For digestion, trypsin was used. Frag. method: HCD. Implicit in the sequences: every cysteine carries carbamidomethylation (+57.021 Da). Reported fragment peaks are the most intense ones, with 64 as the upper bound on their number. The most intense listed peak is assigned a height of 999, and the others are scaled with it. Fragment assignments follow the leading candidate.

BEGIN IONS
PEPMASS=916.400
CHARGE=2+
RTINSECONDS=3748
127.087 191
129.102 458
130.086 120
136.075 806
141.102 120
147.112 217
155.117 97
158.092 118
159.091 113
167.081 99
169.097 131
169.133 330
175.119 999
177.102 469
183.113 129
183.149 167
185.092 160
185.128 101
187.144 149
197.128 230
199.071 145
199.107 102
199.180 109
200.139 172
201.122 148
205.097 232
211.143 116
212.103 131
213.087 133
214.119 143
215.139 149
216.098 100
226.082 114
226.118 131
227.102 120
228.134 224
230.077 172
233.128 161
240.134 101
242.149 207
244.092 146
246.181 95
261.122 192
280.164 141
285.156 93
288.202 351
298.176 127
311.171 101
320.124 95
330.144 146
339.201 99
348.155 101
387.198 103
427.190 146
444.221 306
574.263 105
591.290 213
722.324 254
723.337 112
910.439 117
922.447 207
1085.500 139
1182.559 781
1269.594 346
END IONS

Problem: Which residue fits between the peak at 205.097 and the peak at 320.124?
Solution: Gap 115.027: aspartate (D), residue mass 115.027.

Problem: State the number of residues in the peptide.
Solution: 16 residues long.

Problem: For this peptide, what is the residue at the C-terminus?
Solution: R, that is, arginine.

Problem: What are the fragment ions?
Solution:
- 175.119: y1 +R
- 387.198: y3 +PD
- 444.221: y4 +G
- 591.290: y5 +F
- 722.324: y6 +M
- 922.447: y8 +SI
- 1085.500: y9 +Y
- 1182.559: y10 +P
- 1269.594: y11 +S
- 205.097: b2 +GF
- 320.124: b3 +D
- 158.092: y1-17
- 427.190: y4-17
- 574.263: y5-17
- 177.102: a2
- 167.081: int SP-18
- 183.113: int SI-18
- 185.092: int SP
- 201.122: int SI
- 213.087: int PD
- 216.098: int NE-28
- 226.082: int NE-18
- 230.077: int DN
- 233.128: int PY-28
- 244.092: int NE
- 261.122: int PY
- 330.144: int SPY-18
- 348.155: int SPY
- 136.075: imm. Y

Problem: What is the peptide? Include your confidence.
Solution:
#1 GFDNESPYSIMFGPDR [almost certain, 99%]

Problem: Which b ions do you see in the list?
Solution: b2 and b3.

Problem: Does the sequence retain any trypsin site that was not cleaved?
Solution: It has none.

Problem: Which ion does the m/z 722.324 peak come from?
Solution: Ion: y6. m/z: 722.324. Corresponds to the last 6 residues (MFGPDR), charge 1+.

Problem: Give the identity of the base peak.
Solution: m/z 175.119, ion y1, the last residue (R), charge 1+.